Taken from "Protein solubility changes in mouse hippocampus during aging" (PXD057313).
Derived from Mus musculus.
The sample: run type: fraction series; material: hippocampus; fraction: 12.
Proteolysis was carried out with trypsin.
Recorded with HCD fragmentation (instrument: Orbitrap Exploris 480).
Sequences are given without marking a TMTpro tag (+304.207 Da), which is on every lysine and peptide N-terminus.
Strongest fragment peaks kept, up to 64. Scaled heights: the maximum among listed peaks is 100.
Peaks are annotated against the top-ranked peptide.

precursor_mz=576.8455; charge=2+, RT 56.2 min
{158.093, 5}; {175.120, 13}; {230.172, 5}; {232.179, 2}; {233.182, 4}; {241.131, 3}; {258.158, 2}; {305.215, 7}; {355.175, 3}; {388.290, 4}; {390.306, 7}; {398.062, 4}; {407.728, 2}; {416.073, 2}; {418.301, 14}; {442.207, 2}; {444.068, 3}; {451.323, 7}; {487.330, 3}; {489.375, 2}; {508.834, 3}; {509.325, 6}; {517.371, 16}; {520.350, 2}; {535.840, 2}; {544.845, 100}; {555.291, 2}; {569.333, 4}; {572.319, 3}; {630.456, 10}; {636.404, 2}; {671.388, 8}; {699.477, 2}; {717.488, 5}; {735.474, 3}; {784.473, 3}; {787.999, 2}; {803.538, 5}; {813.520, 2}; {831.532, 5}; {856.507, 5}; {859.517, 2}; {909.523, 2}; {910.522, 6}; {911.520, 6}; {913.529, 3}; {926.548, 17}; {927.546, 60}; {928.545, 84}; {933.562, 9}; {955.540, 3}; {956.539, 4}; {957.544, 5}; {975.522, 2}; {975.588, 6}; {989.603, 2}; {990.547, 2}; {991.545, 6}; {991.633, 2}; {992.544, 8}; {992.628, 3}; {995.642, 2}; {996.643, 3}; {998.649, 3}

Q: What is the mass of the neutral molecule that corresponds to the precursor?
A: Multiplying (m/z − 1.00728) by 2 gives a neutral mass of 1151.676 Da.

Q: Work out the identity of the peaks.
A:
m/z 175.120: y1
m/z 418.301: b1
m/z 517.371: b2
m/z 630.456: b3
m/z 717.488: b4
m/z 831.532: b5
m/z 158.093: y1-17
m/z 258.158: y2-64
m/z 572.319: y5-64
m/z 671.388: y6-64
m/z 699.477: b4-18
m/z 813.520: b5-18
m/z 390.306: a1
m/z 489.375: a2
m/z 803.538: a5
m/z 544.845: parent-64^2
m/z 305.215: tag ion

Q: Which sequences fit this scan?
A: IVLSNM[+15.9949]R, 0.99